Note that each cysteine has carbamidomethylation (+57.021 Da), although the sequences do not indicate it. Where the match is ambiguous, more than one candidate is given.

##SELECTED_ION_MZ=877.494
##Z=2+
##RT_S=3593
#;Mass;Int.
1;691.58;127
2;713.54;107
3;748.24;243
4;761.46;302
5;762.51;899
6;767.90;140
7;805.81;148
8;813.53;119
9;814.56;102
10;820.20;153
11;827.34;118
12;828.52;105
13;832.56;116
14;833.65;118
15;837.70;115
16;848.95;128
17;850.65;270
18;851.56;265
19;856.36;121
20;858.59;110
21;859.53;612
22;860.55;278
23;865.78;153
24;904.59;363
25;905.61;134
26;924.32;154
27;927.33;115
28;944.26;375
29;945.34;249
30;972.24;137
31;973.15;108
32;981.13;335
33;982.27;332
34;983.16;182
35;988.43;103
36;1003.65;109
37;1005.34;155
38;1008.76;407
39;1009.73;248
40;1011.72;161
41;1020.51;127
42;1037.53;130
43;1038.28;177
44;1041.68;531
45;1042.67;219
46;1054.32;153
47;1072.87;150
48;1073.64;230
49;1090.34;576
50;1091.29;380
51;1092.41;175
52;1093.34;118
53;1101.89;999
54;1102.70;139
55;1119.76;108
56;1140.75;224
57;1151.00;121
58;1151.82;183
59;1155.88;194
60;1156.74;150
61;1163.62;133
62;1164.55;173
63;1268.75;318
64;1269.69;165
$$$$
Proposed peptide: CVLLGAVHGIVEALFR 99%
Modifications: only the fixed ones
Monoisotopic mass: 1752.9709 Da
Matched intensity: 16%
Cleavages seen: 5 of 15
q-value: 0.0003
Source protein: Acetohydroxy-acid reductoisomerase (CHLRE_10g434750v5, A8IAT4)
Order taken from the database: C1-L4, G5-A6, G9-V11, E12-R16
Fragment ions: {"713.54": "b7", "832.56": "b8-H2O", "904.59": "y8", "905.61": "y8 13C", "1041.68": "y9", "1042.67": "y9 13C", "1119.76": "b11", "1140.75": "y10", "1268.75": "y12", "1269.69": "y12 13C"}

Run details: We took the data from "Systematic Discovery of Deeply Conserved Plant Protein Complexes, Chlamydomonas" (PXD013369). The sample originates from Chlamydomonas reinhardtii. Sample conditions: run type: fraction series; material: whole cells; fraction: 50. The digestion used trypsin. The peptide ions were fragmented by CID. Fragment masses are of low resolution, good to about 0.5 m/z.